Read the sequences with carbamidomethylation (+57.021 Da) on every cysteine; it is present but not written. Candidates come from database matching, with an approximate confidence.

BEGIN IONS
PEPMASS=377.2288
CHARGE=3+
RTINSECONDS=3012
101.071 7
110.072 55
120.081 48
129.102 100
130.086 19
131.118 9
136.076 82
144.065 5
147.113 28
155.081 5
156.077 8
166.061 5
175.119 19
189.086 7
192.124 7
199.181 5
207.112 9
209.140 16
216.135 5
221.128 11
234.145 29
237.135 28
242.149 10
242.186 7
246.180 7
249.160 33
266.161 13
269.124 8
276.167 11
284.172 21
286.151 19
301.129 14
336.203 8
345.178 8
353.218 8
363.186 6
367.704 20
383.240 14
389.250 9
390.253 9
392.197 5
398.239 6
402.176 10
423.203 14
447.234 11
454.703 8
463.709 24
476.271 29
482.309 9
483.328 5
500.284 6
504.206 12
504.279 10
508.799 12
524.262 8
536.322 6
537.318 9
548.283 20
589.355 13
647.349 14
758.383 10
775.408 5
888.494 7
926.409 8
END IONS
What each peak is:
mz,ion
147.11,y1
284.17,y2
447.23,y3
548.28,y4
647.35,y5
775.41,y6
888.49,y7
508.80,y8++
242.19,b2
483.33,b4
129.10,y1-H2O
130.09,y1-NH3
266.16,y2-H2O
758.38,y6-NH3
500.28,y8-NH3++
402.18,internal TYH
101.07,Imm-Q
110.07,Imm-H
136.08,Imm-Y
Candidates:
  LKLQVTYHK [99%]
Modified residues: none
Molecular formula: C53H88N14O13
Calculated monoisotopic mass: 1128.6655 Da
Protein match: Sucrase-isomaltase, intestinal (Mgam, A0A571BF69)
Residues the ladder does not order: none

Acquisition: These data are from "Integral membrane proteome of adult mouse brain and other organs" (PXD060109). The biological material was derived from Mus musculus. Recorded for this sample: genotype: wild type; material: intestine; extract: integral membrane fraction (carbonate-extracted); time: adult. Enzyme: trypsin.